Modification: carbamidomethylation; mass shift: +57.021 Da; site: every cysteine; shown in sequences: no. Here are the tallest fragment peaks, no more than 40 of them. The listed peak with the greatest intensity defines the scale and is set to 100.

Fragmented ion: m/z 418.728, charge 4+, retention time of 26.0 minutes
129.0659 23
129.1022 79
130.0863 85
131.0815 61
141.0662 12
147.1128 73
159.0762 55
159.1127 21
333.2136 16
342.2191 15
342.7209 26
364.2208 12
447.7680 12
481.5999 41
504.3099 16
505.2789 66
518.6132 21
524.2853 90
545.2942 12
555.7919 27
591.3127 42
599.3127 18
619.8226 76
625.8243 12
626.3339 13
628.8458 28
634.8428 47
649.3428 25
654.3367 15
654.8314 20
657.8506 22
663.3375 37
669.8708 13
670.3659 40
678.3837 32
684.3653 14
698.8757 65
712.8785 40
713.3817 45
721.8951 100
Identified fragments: int. GA at 129.07, y1-H2O at 129.10, y1-NH3 at 130.09, a2 at 131.08, b2-H2O at 141.07, y1 at 147.11, b2 at 159.08, y3 at 333.21, y12³⁺ at 481.60, y13³⁺ at 505.28, y14³⁺ at 524.29, y5 at 545.29, b10-NH3²⁺ at 555.79, y10²⁺ at 628.85, y11-NH3²⁺ at 669.87, y11²⁺ at 678.38, y12-NH3²⁺ at 713.38, y12²⁺ at 721.90
Matches:
1. TGASVYVRRHPDSVK - very strong
Modifications: none | Chemical formula: C72H118N24O22 | Monoisotopic mass: 1670.8853 Da | Backbone bonds with an ion: 8 of 14 | Observed mass: 1670.883 Da | Order not fixed by the main ion series: Y6-H10, P11-D12, S13-V14

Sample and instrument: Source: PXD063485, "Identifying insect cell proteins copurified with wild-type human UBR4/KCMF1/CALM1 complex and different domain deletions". Source organism: Trichoplusia ni. The sample: strain: High Five cells; material: purified recombinant human UBR4/KCMF1/CALM1 complex with copurified insect proteins; extract: HisTrap affinity and size-exclusion purification. Proteolysis was carried out with trypsin. Instrument: Orbitrap Exploris 480, HCD.